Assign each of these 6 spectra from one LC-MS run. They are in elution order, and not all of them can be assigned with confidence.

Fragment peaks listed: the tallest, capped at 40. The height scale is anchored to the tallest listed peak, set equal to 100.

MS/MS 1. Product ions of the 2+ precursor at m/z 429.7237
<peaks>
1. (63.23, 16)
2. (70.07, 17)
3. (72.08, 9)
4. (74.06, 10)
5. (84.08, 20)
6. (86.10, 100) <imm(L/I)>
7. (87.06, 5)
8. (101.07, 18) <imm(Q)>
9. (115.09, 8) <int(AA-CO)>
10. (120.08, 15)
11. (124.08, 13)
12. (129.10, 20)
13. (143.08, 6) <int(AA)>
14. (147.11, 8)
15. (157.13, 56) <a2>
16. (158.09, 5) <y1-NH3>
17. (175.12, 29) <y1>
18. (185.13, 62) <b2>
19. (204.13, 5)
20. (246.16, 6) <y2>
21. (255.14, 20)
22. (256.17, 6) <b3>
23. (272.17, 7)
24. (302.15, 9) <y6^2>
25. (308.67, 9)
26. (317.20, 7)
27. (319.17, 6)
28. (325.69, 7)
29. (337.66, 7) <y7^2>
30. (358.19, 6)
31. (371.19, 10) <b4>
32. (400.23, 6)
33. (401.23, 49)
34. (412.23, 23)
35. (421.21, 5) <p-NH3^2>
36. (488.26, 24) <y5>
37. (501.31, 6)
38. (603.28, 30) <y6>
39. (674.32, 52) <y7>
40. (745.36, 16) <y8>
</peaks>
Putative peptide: LAAN[Deamidated]GGQAR
Confidence: 0.99
Competing matches: none in contention
PTMs: deamidation on N4; Stretches of unproven order: G5-Q7

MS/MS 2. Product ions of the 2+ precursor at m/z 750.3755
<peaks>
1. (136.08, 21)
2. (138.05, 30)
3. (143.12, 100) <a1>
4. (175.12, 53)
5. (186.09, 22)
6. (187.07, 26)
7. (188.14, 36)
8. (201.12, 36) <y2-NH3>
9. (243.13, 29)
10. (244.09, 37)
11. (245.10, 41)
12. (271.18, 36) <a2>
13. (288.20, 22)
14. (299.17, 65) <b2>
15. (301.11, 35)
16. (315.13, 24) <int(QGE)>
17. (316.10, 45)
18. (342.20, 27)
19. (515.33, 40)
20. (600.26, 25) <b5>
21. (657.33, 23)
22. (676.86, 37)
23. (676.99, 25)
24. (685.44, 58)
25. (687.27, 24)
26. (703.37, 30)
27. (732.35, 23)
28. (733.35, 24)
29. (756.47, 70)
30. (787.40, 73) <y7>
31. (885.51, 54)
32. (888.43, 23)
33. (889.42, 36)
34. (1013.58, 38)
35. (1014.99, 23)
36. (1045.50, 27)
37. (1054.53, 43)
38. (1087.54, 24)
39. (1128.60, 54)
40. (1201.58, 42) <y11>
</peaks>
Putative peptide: [Carbamidomethyl]-LQGEDIPLM[Oxidation]DPAK
Confidence: 0.35
Competing matches: none in contention

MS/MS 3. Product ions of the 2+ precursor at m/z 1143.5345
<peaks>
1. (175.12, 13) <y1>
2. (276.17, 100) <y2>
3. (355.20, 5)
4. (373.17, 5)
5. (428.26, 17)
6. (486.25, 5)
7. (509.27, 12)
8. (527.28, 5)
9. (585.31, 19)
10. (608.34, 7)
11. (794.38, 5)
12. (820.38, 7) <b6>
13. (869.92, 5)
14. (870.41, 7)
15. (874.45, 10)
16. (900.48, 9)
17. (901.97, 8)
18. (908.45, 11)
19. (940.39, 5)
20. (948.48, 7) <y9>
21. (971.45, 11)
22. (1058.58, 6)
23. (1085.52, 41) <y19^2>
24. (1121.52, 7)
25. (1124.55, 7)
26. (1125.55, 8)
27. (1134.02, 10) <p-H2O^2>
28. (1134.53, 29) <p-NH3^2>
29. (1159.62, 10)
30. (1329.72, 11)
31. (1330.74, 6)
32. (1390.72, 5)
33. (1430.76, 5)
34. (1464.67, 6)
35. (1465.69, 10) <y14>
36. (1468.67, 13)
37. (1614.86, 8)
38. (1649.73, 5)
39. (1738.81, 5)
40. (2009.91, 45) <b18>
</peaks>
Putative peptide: DWFSQRPGYAESTGQAIDTR isolated at M+1
Confidence: 0.90
Competing matches: none in contention
PTMs: none; Stretches of unproven order: W2-R6, P7-E11, S12-D18

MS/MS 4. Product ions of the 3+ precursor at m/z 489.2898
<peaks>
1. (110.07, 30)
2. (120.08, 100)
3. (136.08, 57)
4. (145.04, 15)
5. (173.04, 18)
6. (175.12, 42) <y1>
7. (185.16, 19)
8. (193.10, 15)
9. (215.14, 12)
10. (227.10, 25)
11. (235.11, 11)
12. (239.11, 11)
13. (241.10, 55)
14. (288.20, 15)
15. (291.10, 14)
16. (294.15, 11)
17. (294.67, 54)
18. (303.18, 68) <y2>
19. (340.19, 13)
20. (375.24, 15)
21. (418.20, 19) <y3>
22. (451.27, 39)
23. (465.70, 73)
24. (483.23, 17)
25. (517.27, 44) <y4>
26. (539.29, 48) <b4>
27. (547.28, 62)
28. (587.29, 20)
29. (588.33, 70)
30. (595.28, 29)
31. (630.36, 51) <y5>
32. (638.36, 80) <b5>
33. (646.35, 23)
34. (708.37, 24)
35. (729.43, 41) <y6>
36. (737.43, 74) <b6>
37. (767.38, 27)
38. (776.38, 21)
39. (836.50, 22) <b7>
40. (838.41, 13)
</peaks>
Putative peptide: [Carbamidomethyl]-RLPDVVVLVDQR
Confidence: 0.65
Competing matches: RLPD[Carbamidomethyl]VVVLVDQR (0.10)
Too few site-determining ions to place the modification firmly.

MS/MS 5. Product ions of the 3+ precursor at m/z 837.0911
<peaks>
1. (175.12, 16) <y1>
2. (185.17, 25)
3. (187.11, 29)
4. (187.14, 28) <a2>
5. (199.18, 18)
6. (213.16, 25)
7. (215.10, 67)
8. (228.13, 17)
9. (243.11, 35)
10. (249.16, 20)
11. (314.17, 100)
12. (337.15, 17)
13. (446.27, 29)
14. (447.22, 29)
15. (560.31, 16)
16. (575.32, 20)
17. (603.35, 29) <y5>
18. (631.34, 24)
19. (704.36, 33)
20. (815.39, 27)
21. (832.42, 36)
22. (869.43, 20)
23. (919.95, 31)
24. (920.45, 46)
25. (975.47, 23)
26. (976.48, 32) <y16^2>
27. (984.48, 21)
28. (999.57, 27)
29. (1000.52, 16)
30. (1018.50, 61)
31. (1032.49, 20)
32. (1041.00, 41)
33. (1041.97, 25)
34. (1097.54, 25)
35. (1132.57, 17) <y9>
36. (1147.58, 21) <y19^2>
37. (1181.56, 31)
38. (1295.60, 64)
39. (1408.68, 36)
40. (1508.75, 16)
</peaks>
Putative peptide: TLN[Deamidated]QVYVDKTNVDDWLVESIR isolated at M+1
Confidence: 0.35
Competing matches: TLNQ[Deamidated]VYVDKTNVDDWLVESIR isolated at M+1 (0.10)

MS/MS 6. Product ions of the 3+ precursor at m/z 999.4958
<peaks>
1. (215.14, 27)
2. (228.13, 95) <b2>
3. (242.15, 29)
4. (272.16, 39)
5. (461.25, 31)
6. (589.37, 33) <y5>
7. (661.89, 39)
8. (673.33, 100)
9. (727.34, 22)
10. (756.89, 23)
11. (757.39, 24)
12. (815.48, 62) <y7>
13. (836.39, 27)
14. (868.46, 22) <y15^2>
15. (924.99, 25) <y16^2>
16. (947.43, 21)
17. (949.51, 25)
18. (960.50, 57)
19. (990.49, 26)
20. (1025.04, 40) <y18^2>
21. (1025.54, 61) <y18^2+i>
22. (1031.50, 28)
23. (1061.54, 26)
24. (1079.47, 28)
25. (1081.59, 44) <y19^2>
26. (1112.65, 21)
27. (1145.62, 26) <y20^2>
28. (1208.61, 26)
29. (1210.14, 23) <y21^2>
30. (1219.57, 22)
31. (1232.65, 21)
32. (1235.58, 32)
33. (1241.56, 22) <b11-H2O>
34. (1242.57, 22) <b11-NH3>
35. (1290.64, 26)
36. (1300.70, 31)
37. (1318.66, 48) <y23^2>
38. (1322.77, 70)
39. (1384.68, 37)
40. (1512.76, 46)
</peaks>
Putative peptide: LNMGC[Carbamidomethyl]EQLEALEQGDLQHLPEPVFVK isolated at M+2
Confidence: 0.90
Competing matches: none in contention
PTMs: carbamidomethylation on C5; Stretches of unproven order: L1-N2, G4-C5, E9-A10, E12-L19, P20-E21, P22-K26

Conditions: The sample: organism: Synechococcus; treatment: cyanophage infection. The proteins had been digested by trypsin. These are HCD spectra acquired on Q Exactive.